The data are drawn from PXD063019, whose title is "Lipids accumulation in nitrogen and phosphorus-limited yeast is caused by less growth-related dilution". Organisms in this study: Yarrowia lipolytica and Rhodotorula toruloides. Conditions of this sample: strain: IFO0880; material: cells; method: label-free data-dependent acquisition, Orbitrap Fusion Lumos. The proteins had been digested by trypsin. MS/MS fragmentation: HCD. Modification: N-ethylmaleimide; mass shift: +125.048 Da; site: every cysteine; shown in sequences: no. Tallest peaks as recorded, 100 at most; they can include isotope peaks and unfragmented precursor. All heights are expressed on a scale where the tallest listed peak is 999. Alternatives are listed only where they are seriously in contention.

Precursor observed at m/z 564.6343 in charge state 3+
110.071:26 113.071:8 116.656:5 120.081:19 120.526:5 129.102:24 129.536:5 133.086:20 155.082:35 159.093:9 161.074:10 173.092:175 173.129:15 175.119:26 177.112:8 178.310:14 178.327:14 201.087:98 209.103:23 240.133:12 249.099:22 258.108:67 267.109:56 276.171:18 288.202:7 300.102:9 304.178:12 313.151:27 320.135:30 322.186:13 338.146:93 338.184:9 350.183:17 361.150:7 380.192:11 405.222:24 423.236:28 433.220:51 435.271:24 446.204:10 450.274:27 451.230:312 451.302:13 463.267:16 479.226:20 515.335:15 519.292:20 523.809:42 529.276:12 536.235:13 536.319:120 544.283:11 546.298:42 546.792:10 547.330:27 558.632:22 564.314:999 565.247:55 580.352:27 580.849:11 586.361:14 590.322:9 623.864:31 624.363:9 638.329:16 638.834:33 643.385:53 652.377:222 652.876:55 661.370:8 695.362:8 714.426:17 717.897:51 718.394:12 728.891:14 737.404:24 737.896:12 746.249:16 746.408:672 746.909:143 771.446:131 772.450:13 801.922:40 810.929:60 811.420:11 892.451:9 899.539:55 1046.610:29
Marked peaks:
mz,ion
175.119,y_1
288.202,y_2
515.335,y_4
586.361,y_5
643.385,y_6
714.426,y_7
771.446,y_8
899.539,y_9
450.274,y_9 2+
1046.610,y_10
523.809,y_10 2+
580.352,y_11 2+
623.864,y_12 2+
652.377,y_13 2+
717.897,y_14 2+
746.408,y_15 2+
810.929,y_16 2+
201.087,b_2
258.108,b_3
737.404,y_15-H2O 2+
737.896,y_15-NH3 2+
801.922,y_16-H2O 2+
173.092,a_2
558.632,p-H2O 3+
276.171,internal FK
120.081,imm. F
580.849,y_11 2+ M+1
624.363,y_12 2+ M+1
652.876,y_13 2+ M+1
718.394,y_14 2+ M+1
746.909,y_15 2+ M+1
772.450,y_8 M+1
Peptide candidates:
* AEGMGSLFKGAGANILR (99%)
Modifications: none
Theoretical neutral mass: 1690.8825 Da
Explained intensity: 47%
Bonds covered: 15 of 16
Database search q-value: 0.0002